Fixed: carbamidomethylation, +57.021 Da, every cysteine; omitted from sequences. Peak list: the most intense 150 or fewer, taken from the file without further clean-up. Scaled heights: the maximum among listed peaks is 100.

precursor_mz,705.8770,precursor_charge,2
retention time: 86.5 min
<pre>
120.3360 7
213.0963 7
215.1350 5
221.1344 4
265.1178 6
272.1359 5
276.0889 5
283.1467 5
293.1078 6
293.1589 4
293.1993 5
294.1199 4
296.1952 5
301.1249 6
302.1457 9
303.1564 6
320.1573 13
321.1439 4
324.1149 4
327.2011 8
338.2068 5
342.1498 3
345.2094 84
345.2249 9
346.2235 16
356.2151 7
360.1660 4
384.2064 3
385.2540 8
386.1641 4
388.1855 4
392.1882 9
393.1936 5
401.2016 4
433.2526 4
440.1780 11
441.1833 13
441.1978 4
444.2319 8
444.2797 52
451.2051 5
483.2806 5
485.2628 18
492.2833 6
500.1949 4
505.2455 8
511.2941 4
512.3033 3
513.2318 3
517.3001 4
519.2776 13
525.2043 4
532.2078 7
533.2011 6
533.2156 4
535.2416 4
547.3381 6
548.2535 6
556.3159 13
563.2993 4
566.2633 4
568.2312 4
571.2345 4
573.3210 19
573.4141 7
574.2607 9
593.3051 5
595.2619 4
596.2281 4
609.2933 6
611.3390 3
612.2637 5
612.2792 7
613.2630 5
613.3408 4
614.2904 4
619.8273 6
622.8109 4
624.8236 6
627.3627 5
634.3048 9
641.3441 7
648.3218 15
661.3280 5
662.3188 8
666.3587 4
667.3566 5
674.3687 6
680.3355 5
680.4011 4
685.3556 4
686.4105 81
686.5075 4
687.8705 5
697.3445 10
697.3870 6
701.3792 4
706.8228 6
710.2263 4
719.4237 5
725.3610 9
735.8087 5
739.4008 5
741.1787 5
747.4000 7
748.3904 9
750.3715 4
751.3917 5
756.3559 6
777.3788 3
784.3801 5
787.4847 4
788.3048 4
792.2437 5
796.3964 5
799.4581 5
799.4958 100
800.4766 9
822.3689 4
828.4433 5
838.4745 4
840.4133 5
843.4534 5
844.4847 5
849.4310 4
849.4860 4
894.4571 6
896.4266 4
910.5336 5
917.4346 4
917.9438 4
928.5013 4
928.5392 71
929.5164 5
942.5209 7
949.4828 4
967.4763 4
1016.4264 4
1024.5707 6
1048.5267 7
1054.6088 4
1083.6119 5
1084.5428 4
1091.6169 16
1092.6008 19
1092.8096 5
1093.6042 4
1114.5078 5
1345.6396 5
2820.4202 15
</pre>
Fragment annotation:
  345.2094 y3 +PTK
  444.2797 y4 +V
  573.3210 y5 +E
  686.4105 y6 +L
  799.4958 y7 +L
  928.5392 y8 +E
  1091.6169 y9 +Y
  619.8273 y10++ +F
  320.1573 b3 +ATF
  612.2637 b5 +YE
  725.3610 b6 +L
  967.4763 b8 +LE
  327.2011 y3-H2O
  910.5336 y8-H2O
  302.1457 b3-H2O
  1048.5267 b9-H2O
  338.2068 int ELL-H2O
  356.2151 int ELL
  440.1780 int FYE
  519.2776 int YELL
Candidate peptides: {"ATFYELLEVPTK": "99%"}
Chemical formula: C67H103N13O20
Intensity explained: 42%
Bonds covered: 8 of 11
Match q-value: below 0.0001
From protein: Uncharacterized J domain-containing protein C2E1P5.03 (SPAC2E1P5.03, Q9P7C1)
Taxon: Schizosaccharomyces pombe
Precursor neutral mass: 1409.739 Da
Residues the ladder does not order: A1-T2, P10-K12

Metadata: Derived from Schizosaccharomyces pombe 927. The proteins were cleaved with trypsin. Instrument | timsTOF Pro.